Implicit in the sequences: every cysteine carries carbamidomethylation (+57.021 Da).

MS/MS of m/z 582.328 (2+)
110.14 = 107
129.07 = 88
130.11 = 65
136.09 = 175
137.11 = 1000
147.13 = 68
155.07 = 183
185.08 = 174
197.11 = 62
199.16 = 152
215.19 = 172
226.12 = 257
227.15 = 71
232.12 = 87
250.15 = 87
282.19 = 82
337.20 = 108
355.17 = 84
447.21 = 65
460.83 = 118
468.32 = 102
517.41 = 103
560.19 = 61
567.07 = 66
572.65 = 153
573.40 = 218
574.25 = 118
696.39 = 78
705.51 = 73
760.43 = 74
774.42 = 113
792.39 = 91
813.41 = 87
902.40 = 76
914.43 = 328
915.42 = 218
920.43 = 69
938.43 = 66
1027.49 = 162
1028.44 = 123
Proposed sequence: K[Label:13C(6)15N(2)]LTSEEIEAK[Label:13C(6)15N(2)]
Conf.: 99%
Formula: C37[13C]12H86N8[15N]4O19; Calculated monoisotopic mass: 1162.6416 Da; Cleavages seen: 7 of 9; Source protein: Cullin-5 (CUL5, Q93034); Protein positions: 424-433; Neutral mass: 1162.641 Da
Labelled peaks: {"y1": 155.07, "y2": 226.12, "y3": 355.17, "y4": 468.32, "y7": 813.41, "y8": 914.43, "y9": 1027.49, "b2": 250.15, "b6": 696.39, "b8": 938.43, "y1-H2O": 137.11, "y3-H2O": 337.20, "b2-H2O": 232.12, "b7-NH3": 792.39, "b8-H2O": 920.43, "precursor-H2O++": 573.40, "y8 isotope": 915.42, "y9 isotope": 1028.44}

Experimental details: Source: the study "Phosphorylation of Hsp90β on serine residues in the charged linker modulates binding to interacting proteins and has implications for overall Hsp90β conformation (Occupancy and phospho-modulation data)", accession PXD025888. The sample was obtained from Homo sapiens. The instrument used was Orbitrap Fusion. Low-resolution MS/MS; allow 0.5 m/z on fragment masses.